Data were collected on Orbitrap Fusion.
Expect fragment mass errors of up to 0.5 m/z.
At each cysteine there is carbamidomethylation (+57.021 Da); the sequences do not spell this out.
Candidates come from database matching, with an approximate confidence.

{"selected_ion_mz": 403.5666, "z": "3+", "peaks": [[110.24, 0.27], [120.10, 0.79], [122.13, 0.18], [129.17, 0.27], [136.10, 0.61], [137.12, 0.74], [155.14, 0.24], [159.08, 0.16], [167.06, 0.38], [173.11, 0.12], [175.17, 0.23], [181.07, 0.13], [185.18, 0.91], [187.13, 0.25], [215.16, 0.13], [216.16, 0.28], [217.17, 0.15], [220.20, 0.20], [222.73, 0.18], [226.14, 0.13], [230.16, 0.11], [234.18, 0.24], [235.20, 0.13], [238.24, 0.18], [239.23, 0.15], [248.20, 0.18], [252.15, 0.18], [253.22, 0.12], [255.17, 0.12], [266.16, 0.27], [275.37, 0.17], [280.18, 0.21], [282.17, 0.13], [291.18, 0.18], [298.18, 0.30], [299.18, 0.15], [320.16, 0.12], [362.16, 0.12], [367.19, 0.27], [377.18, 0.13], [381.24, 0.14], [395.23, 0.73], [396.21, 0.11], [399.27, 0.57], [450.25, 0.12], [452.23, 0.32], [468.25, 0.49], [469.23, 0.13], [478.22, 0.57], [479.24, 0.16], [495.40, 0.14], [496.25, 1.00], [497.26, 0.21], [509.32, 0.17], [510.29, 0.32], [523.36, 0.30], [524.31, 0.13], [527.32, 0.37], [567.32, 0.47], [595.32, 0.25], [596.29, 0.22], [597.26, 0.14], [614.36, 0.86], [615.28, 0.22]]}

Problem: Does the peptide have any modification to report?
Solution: Yes, it bears a heavy SILAC label on R1 and a heavy SILAC label on R10.

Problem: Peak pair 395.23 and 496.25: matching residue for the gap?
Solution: Here the gap is 101.02, a match for threonine (T) with its residue mass of 101.05.

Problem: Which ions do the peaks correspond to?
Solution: 185.18 = y1 +R[Label:13C(6)15N(4)] | 298.18 = y2 +L | 399.27 = y3 +T | 527.32 = y4 +Q | 614.36 = y5 +S | 266.16 = b2 +R[Label:13C(6)15N(4)]V | 395.23 = b3 +E | 496.25 = b4 +T | 595.32 = b5 +V | 280.18 = y2-H2O | 381.24 = y3-H2O | 509.32 = y4-H2O | 248.20 = b2-H2O | 377.18 = b3-H2O | 478.22 = b4-H2O | 367.19 = a3 | 396.21 = b3 isotope | 497.26 = b4 isotope | 615.28 = y5 isotope

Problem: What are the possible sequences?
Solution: R[Label:13C(6)15N(4)]VETVSQTLR[Label:13C(6)15N(4)]
Probability: 99%
Not ruled out: n/a

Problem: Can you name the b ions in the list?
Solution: b2, b3, b4 and b5.

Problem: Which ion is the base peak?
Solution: For m/z 496.25, the assignment is b4: the first 4 residues (RVET), charge 1+.

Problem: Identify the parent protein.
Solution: Rho GTPase-activating protein 18 (ARHGAP18, Q8N392), residues 151 to 160.